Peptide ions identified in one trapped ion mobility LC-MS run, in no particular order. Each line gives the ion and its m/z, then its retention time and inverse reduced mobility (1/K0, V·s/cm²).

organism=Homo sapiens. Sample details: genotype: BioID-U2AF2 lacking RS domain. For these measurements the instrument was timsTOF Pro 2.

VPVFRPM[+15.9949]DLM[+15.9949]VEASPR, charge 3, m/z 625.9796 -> 1/K0 0.925, RT 64.2 min
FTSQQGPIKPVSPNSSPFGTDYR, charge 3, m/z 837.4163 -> 1/K0 0.997, RT 61.8 min
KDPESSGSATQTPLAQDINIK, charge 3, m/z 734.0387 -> 1/K0 0.912, RT 57.8 min
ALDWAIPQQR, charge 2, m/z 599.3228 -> 1/K0 0.926, RT 64.1 min
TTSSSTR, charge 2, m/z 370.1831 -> 1/K0 0.728, RT 7.5 min
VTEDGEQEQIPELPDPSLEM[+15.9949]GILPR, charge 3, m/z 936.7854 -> 1/K0 1.005, RT 89.4 min